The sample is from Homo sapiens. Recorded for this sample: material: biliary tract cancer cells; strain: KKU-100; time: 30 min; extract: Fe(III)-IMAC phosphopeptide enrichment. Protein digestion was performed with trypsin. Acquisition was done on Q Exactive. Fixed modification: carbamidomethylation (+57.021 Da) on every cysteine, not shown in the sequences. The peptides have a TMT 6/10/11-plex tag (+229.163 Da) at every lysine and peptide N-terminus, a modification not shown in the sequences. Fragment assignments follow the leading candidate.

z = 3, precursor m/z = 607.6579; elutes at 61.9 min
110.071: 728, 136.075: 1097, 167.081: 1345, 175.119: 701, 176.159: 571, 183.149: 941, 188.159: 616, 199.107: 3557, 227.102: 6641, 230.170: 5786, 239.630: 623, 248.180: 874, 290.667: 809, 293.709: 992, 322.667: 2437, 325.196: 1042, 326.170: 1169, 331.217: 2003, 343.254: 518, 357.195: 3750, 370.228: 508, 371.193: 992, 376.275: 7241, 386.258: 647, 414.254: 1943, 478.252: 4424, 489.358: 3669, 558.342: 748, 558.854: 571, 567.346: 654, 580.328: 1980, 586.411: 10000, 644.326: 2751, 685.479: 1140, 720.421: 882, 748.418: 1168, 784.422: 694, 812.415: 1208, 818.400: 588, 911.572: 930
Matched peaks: 199.11 [int PE-CO], 227.10 [int PE], 230.17 [whole tag], 293.71 [y3 2+], 326.17 [int PEV], 331.22 [b1], 376.28 [y1], 414.25 [b2-CH4SO], 478.25 [b2], 489.36 [y2], 586.41 [y3], 644.33 [b4-H3PO4], 685.48 [y4], 812.42 [b6-H3PO4], 911.57 [y6]
Peptide candidates: {"TM(ox)PS(ph)PAPEVPLK": "secure, 99%"}
Modified residues: oxidation on M2 and phosphorylation on S4
Formula: C73[13C]8H136N15[15N]2O25PS
Precursor mass error: -2.3 ppm
Bonds covered: 7 of 11
Species: Homo sapiens
Measured neutral mass: 1819.952 Da
Order not fixed by the main ion series: P3-A6, P7-E8